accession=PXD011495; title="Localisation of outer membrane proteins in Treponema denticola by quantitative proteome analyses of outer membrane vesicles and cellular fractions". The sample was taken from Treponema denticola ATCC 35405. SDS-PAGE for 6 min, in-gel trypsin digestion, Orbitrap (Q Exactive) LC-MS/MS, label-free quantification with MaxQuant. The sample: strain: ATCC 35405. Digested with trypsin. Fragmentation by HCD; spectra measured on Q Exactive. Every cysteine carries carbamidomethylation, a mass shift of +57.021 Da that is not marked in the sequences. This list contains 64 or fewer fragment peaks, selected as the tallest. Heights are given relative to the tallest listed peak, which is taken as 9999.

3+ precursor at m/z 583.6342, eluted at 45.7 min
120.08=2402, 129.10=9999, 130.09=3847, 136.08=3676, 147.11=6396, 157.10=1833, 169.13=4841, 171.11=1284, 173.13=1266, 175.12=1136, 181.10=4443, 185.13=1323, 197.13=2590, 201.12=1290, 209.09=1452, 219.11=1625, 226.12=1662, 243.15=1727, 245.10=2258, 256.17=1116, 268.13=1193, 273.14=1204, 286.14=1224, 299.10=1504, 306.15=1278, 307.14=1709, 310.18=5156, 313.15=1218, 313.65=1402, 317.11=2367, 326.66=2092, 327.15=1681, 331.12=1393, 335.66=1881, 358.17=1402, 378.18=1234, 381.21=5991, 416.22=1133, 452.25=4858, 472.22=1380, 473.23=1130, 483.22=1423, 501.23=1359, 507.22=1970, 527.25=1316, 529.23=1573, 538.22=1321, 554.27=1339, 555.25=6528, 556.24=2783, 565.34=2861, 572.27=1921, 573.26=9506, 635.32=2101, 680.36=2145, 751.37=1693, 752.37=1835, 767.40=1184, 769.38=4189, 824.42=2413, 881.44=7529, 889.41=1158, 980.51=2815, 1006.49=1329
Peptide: NKDNTPVVGGSDLAAYK (prob. 0.99)
Modifications: none
Chemical formula: C75H121N21O27
Mass error: +3.8 ppm
Share of listed intensity explained: 70%
Backbone bonds with an ion: 15 of 16
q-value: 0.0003
Taxon: Treponema denticola
Precursor neutral mass: 1747.881 Da
Annotation:
120.08=2402 "?", 129.10=9999 "y1-H2O", 130.09=3847 "y1-NH3", 136.08=3676 "imm. Y", 147.11=6396 "y1", 157.10=1833 "internal VG", 169.13=4841 "internal PV-CO", 171.11=1284 "?", 173.13=1266 "?", 175.12=1136 "?", 181.10=4443 "?", 185.13=1323 "internal LA", 197.13=2590 "internal PV", 201.12=1290 "?", 209.09=1452 "?", 219.11=1625 "?", 226.12=1662 "b2-NH3", 243.15=1727 "b2", 245.10=2258 "?", 256.17=1116 "internal VVG", 268.13=1193 "?", 273.14=1204 "?", 286.14=1224 "?", 299.10=1504 "?", 306.15=1278 "internal AAY", 307.14=1709 "?", 310.18=5156 "y2", 313.15=1218 "internal NTP", 313.65=1402 "?", 317.11=2367 "internal GGSD", 326.66=2092 "b6-H2O++", 327.15=1681 "b6-NH3++", 331.12=1393 "internal DNT", 335.66=1881 "b6++", 358.17=1402 "b3", 378.18=1234 "?", 381.21=5991 "y3", 416.22=1133 "?", 452.25=4858 "y4", 472.22=1380 "b4", 473.23=1130 "?", 483.22=1423 "?", 501.23=1359 "?", 507.22=1970 "?", 527.25=1316 "?", 529.23=1573 "?", 538.22=1321 "?", 554.27=1339 "?", 555.25=6528 "b5-H2O", 556.24=2783 "b5-NH3", 565.34=2861 "y5", 572.27=1921 "?", 573.26=9506 "b5", 635.32=2101 "?", 680.36=2145 "y6", 751.37=1693 "b7-H2O", 752.37=1835 "?", 767.40=1184 "y7", 769.38=4189 "b7", 824.42=2413 "y8", 881.44=7529 "y9", 889.41=1158 "?", 980.51=2815 "y10", 1006.49=1329 "?"
Looks chimeric with: M[Oxidation]PTPSTIEEIKEACK, charge 3, m/z 583.95; its peaks: b2 245.10, y2 307.14, y3 378.18, y4 507.22, y5 635.32, y8 1006.49